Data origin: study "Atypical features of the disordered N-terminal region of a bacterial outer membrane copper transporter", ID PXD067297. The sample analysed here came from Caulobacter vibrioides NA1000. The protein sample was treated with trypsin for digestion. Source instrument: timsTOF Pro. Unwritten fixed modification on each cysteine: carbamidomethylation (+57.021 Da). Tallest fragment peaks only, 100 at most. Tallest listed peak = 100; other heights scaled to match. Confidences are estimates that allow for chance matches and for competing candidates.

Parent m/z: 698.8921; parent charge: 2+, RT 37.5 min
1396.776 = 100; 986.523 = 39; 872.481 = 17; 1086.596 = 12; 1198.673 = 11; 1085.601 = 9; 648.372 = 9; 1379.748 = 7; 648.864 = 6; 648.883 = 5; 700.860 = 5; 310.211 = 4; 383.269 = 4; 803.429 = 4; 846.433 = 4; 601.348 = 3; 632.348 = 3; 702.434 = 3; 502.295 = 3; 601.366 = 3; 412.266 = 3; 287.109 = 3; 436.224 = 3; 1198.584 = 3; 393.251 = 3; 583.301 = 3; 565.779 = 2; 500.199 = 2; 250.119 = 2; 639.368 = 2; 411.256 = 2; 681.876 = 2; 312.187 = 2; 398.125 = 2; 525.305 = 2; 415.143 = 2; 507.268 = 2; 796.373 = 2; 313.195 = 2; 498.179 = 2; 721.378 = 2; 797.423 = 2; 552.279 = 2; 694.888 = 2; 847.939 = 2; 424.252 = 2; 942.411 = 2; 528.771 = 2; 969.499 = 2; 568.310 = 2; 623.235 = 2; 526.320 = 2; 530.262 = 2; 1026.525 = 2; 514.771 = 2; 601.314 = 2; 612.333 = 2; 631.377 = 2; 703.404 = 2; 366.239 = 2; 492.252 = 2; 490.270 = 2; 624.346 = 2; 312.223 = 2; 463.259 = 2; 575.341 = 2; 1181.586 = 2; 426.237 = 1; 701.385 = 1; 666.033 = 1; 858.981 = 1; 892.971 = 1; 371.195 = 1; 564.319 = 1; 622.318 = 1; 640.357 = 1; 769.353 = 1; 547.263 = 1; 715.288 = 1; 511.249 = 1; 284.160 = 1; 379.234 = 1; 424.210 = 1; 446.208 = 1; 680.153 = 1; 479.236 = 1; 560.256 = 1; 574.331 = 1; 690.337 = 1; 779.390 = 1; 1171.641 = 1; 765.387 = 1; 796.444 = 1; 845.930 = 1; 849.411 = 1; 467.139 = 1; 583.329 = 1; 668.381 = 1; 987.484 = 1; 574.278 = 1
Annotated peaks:
1396.78,precursor
986.52,y(9)
872.48,y(8)
1198.67,y(11)
1085.60,y(10)
648.37,y(12)^2
310.21,PLV internal
502.30,y(4)
601.37,y(5)
393.25,b(4)-H2O
639.37,y(12)-H2O^2
411.26,b(4)
312.19,b(3)
525.31,b(5)
424.25,PLVN internal
969.50,y(9)-NH3
564.32,b(6)-H2O
779.39,b(8)-NH3
Top candidate: TPLVNGDVVEVVR
ID confidence: 99%
PTMs: none
Formula: C61H105N17O20
Calculated mass: 1395.7722 Da
Precursor mass error: -1.8 ppm
Share of listed intensity explained: 55%
Cleavages seen: 7 of 12
Order not shown by the fragments: G6-V8, E10-R13